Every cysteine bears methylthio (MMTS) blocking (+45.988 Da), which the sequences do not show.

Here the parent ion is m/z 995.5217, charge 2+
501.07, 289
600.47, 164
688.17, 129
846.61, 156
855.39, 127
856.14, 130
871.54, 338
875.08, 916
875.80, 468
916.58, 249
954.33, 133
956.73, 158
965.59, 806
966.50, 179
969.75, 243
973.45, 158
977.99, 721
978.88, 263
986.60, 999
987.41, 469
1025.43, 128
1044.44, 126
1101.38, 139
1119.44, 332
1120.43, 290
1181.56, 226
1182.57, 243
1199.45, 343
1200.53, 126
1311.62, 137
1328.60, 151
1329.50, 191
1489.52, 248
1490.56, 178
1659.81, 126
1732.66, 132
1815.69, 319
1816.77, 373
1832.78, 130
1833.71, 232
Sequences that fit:
1. LKGAYEEAQEQLEAVRR (99%)
PTMs: none; Formula: C85H140N26O29; Monoisotopic mass: 1989.0280 Da; Backbone bonds with an ion: 8 of 16; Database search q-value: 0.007; Source protein: Myosin heavy chain, muscle (BEMITA_LOCUS1370, A0A9P0A0Z4); Protein positions: 1486-1502; Protein's organism: Bemisia tabaci; Order not shown by the fragments: L1-K2, A4-E6, A8-E10, Q11-E13, A14-V15
Peak labels:
ion	m/z
y4	501.07
y10 2+	600.47
y14 2+	846.61
y7	871.54
y15 2+	875.08
precursor-H2O 2+	986.60
b10-H2O	1101.38
b10	1119.44
b10 M+1	1120.43
y10-H2O	1181.56
y10-NH3	1182.57
y10	1199.45
y10 M+1	1200.53
y11-NH3	1311.62
y11	1328.60
b13	1489.52
b13 M+1	1490.56
b15	1659.81
b16	1815.69
b16 M+1	1816.77

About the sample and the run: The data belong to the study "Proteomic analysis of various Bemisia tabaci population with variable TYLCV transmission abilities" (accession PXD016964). Organism(s): Bemisia tabaci. The sample: material: whole adult insects; medium: cotton seedlings. Protein digestion was performed with trypsin. Source instrument: LTQ Orbitrap Velos. Fragment masses are of low resolution, good to about 0.5 m/z.